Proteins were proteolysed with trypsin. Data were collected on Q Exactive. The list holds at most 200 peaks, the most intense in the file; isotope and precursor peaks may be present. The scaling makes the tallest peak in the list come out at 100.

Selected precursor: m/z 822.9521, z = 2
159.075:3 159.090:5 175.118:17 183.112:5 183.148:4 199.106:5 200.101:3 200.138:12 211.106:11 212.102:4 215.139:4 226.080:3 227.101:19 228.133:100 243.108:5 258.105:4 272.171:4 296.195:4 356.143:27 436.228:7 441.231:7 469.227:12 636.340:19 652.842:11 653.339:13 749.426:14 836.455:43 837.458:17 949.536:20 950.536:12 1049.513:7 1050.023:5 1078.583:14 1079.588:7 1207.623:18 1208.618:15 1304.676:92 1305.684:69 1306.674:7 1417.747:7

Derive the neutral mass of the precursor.
From (m/z − 1.00728) × 2 we get 1643.890 Da.

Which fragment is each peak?
* 175.118 = y1
* 199.106 = PE-28 internal
* 200.138 = a2
* 211.106 = b2-17
* 227.101 = PE internal
* 228.133 = b2
* 356.143 = PEE internal
* 436.228 = y3
* 469.227 = LPEE internal
* 636.340 = y5
* 652.842 = y11^2
* 653.339 = y11^2 iso1
* 749.426 = y6
* 836.455 = y7
* 837.458 = y7 iso1
* 949.536 = y8
* 950.536 = y8 iso1
* 1078.583 = y9
* 1079.588 = y9 iso1
* 1207.623 = y10
* 1208.618 = y10 iso1
* 1304.676 = y11
* 1305.684 = y11 iso1
* 1417.747 = y12

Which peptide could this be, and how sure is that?
  INLPEEISISIFNR (confidence 0.99)